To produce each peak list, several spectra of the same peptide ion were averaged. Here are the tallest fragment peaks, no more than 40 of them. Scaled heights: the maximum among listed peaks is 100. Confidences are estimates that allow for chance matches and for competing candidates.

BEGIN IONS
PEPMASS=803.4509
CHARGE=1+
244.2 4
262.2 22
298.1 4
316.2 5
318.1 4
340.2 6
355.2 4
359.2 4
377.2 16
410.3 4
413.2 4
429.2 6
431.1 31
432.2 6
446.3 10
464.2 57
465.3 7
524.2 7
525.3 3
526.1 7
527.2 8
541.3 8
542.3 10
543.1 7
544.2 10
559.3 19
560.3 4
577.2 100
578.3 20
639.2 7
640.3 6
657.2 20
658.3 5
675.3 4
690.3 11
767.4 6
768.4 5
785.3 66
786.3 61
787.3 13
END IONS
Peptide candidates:
1. IILSDDK - 99%
Modified residues: none | Formula: C35H62N8O13 | Calculated monoisotopic mass: 802.4436 Da | Protein match: Succinate--CoA ligase [ADP-forming] subunit beta (sucC, P0A836) | Order not shown by the fragments: none
What each peak is:
262.2  y(2)
377.2  y(3)
464.2  y(4)
577.2  y(5)
690.3  y(6)
542.3  b(5)
657.2  b(6)
446.3  y(4)-18
559.3  y(5)-18
785.3  precursor-18
465.3  y(4) iso1
560.3  y(5)-18 iso1
578.3  y(5) iso1
658.3  b(6) iso1

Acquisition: The biological source of the sample is Escherichia coli. Fragmentation was carried out by CID. Fragments were measured at unit resolution, so match them within 0.5 m/z.